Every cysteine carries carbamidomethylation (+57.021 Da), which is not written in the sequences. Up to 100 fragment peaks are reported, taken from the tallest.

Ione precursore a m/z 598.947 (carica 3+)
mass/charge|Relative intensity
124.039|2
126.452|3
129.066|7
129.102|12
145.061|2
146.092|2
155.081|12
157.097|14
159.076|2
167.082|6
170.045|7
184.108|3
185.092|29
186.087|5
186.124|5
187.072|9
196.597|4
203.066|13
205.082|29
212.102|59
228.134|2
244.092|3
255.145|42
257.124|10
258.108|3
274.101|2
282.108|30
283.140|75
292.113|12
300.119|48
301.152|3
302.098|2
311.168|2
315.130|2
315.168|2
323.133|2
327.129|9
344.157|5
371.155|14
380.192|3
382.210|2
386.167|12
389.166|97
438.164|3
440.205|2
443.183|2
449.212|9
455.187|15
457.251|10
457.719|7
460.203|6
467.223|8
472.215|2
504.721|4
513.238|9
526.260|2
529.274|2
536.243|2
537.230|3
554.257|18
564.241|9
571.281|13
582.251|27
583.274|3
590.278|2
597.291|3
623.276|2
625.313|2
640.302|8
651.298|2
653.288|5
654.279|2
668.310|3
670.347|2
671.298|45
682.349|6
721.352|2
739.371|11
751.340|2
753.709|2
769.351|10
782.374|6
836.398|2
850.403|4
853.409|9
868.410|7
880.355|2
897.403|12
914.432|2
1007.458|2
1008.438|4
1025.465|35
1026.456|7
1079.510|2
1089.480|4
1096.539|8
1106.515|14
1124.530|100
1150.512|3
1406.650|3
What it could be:
* AGQEGKPNDQVPGGAPSDA [0.99]
Chemical formula: C73H115N23O30
Calculated monoisotopic mass: 1793.8180 Da
Share of listed intensity explained: 77%
Bond coverage: 13 of 18
Protein: RRM domain-containing protein (SMACR_00702, A0A8S8ZWS9)
Protein's organism: Sordaria macrospora
Observed mass: 1793.819 Da
Matched peaks:
- 205.08: y2
- 292.11: y3
- 389.17: y4
- 460.20: y5
- 671.30: y8
- 129.07: b2
- 257.12: b3
- 386.17: b4
- 443.18: b5
- 571.28: b6
- 782.37: b8
- 897.40: b9
- 449.21: b9++
- 1025.47: b10
- 513.24: b10++
- 1124.53: b11
- 668.31: b14++
- 1406.65: b15
- 187.07: y2-H2O
- 274.10: y3-H2O
- 371.16: y4-H2O
- 653.29: y8-H2O
- 554.26: b6-NH3
- 651.30: b7-NH3
- 440.21: b9-H2O++
- 1007.46: b10-H2O
- 1008.44: b10-NH3
- 504.72: b10-NH3++
- 1106.52: b11-H2O
- 1096.54: a11
- 155.08: int PG
- 157.10: int PS-CO
- 167.08: int PS-H2O
- 184.11: int PN-CO
- 185.09: int PS
- 186.09: int GQ
- 186.12: int GK
- 203.07: int SD
- 212.10: int PN
- 228.13: int QV
- 244.09: int DQ
- 258.11: int QE
- 282.11: int PSD-H2O
- 283.14: int PGGA
- 300.12: int PSD
- 311.17: int VPGG
- 315.13: int GQE
- 315.17: int EGK
- 327.13: int PND
- 380.19: int PGGAP
- 382.21: int QVPG
- 455.19: int PNDQ
- 467.22: int PGGAPS

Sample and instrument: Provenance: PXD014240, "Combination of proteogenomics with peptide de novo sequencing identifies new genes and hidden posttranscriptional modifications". The sample was prepared from Sordaria macrospora. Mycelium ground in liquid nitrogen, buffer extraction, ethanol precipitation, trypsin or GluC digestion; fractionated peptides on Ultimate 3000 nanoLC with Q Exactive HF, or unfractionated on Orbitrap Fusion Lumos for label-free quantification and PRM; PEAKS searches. Experimental condition: strain: R19027 (wild type); genotype: wild type; genome: PRJNA391581; material: mycelium; time: 7 days; medium: BMM liquid medium; method: trypsin digestion, pH 8. The peptides come from proteins digested with trypsin.